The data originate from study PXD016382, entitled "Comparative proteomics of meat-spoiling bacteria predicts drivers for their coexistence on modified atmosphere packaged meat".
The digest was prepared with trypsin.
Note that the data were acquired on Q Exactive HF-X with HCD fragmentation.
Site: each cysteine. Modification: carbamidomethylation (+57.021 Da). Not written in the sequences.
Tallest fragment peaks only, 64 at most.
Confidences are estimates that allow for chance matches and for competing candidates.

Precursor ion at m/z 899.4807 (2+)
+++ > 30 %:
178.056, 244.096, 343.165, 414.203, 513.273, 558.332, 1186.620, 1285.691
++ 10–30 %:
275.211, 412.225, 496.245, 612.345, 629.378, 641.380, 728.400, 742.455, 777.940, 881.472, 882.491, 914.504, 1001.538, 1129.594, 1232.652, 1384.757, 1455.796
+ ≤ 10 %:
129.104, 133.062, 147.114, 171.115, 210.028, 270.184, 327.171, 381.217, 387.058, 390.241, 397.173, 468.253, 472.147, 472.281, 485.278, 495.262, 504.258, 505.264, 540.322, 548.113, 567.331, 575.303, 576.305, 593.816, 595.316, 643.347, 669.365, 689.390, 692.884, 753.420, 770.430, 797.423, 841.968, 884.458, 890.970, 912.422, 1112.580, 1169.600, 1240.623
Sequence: DQVAVVGQSGDLAPADKK (high, 99%)
Monoisotopic mass: 1796.9268 Da; Share of listed intensity explained: 78%; Order not fixed by the main ion series: G10-D11, P14-A15
Assignments: 129.104: y(1)-H2O, 147.114: y(1), 171.115: VA internal, 244.096: b(2), 270.184: VAV internal, 275.211: y(2), 343.165: b(3), 390.241: y(3), 397.173: b(4)-NH3, 412.225: PADK internal, 414.203: b(4), 485.278: a(5), 495.262: b(5)-H2O, 496.245: b(5)-NH3, 513.273: b(5), 540.322: y(5)-H2O, 558.332: y(5), 593.816: y(12)++, 595.316: b(6)-NH3, 612.345: b(6), 643.347: y(13)++, 669.365: b(7), 692.884: y(14)++, 728.400: y(15)++, 742.455: y(7), 777.940: y(16)++, 797.423: b(8), 841.968: y(17)++, 884.458: b(9), 890.970: p-NH3++, 914.504: y(9), 1001.538: y(10), 1112.580: y(11)-NH3, 1129.594: y(11), 1169.600: b(12), 1186.620: y(12), 1240.623: b(13), 1285.691: y(13), 1384.757: y(14), 1455.796: y(15)